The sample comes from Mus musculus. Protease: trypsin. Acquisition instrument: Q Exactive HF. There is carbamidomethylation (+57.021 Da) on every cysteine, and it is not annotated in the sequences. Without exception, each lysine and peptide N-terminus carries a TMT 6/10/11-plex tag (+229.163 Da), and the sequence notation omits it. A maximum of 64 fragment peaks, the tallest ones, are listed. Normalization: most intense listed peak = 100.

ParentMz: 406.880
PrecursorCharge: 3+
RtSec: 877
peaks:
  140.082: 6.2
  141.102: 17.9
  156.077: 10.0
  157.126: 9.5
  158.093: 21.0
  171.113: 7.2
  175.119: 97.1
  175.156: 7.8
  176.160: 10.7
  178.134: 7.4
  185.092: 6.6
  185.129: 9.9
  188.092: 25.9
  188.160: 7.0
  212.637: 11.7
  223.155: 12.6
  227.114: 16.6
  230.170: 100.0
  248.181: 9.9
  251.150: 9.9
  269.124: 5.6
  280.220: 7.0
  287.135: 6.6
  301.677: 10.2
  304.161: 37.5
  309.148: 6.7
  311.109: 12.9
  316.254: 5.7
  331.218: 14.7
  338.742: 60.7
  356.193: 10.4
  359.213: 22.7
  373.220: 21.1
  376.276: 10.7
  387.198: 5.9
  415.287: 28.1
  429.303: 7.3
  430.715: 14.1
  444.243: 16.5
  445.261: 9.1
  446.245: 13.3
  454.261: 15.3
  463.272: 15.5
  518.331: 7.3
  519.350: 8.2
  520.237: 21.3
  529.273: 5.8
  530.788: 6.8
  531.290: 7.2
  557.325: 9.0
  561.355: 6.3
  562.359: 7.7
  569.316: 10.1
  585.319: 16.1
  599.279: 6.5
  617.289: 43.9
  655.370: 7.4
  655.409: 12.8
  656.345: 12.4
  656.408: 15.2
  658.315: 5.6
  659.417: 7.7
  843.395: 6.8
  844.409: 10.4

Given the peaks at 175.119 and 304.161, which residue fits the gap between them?
Taking the difference yields 129.042, in agreement with glutamate (E), residue mass 129.043.

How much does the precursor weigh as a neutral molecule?
The expression (m/z − 1.00728) × 3 evaluates to 1217.618 Da.

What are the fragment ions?
mz,ion
175.12,y1
304.16,y2
520.24,y4
617.29,y5
309.15,y5²⁺
387.20,y6²⁺
430.72,y7²⁺
359.21,b1
446.25,b2
301.68,b3²⁺
158.09,y1-NH3
287.14,y2-NH3
599.28,y5-H2O
843.40,y7-NH3
585.32,b3-NH3
331.22,a1
230.17,tag ion

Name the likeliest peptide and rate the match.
{"ESRPSEER": "very strong, 99%"}

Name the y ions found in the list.
y1, y2, y4, y5, y6 and y7.

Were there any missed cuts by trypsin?
No site was missed.

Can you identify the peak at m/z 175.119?
m/z 175.119 = y1; the last residue (R), charge 1+.